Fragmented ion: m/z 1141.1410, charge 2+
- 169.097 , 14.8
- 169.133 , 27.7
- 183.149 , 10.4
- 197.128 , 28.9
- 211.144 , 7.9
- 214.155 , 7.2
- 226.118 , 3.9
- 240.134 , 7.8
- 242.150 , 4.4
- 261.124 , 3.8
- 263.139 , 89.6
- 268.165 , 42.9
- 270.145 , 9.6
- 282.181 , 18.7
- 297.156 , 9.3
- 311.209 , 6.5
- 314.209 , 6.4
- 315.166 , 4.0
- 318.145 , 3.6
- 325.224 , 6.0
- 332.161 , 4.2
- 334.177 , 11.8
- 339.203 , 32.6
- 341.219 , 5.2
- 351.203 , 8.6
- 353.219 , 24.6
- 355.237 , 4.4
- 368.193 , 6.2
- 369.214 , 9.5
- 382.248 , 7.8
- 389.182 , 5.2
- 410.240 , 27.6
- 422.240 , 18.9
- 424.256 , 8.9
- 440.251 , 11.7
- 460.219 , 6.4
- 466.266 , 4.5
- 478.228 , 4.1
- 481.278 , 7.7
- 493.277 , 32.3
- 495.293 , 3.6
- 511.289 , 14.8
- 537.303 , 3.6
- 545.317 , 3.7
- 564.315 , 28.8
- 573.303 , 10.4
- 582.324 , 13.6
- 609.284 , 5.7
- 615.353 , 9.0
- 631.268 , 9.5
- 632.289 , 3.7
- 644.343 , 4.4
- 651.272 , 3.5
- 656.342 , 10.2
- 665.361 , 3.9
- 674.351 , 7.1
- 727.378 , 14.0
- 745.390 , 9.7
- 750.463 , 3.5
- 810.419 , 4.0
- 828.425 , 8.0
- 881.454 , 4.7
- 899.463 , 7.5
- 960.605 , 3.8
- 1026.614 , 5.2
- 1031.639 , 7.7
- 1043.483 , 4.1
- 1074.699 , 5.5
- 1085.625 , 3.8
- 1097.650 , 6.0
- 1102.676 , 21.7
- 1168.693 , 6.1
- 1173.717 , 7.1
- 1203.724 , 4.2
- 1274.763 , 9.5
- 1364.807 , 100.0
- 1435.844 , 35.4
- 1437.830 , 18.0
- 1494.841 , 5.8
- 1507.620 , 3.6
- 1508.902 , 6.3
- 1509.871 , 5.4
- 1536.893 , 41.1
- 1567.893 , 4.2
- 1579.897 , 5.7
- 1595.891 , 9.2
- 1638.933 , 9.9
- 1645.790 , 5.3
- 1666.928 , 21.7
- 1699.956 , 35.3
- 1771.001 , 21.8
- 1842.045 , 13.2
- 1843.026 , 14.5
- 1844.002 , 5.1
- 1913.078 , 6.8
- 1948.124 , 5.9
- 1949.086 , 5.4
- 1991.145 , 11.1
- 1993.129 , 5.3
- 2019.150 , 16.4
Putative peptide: TAPVAAAYTAPVAARLAAPIAAPF
Conf.: 99%
Molecular formula: C107H169N27O28
Backbone bonds with an ion: 15 of 23
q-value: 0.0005
Observed mass: 2280.267 Da
Annotation:
- internal AP, 169.097
- internal PV-CO, 169.133
- internal PI-CO, 183.149
- internal PV, 197.128
- internal PI, 211.144
- internal AAP, 240.134
- a3, 242.150
- y2, 263.139
- internal APV, 268.165
- b3, 270.145
- internal API, 282.181
- y3, 334.177
- internal APVA, 339.203
- a4, 341.219
- b4-H2O, 351.203
- internal LAAP, 353.219
- b4, 369.214
- internal PVAAA, 410.240
- b5-H2O, 422.240
- b5, 440.251
- b6-H2O, 493.277
- b6, 511.289
- b7-H2O, 564.315
- internal PVAAAY, 573.303
- b7, 582.324
- y6, 615.353
- b8-H2O, 727.378
- b8, 745.390
- b9-H2O, 828.425
- b10-H2O, 899.463
- y10, 1026.614
- y11, 1097.650
- y12, 1168.693
- y14, 1364.807
- y15, 1435.844
- y16, 1536.893
- a17, 1567.893
- b17, 1595.891
- a18, 1638.933
- b18, 1666.928
- y17, 1699.956
- y18, 1771.001
- y19, 1842.045
- y20, 1913.078
- b21, 1948.124
- a22, 1991.145
- b22, 2019.150

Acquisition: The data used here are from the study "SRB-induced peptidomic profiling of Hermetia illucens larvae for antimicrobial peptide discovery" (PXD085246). Sample: Hermetia illucens. Recorded for this sample: material: whole larvae; time: fifth-instar larvae, 24 h after challenge; treatment: untreated control; extract: 8 M urea lysate, ultrafiltration filtrate (peptides). Prep note: protease digestion skipped. Which instrument and fragmentation? Q Exactive HF-X and HCD.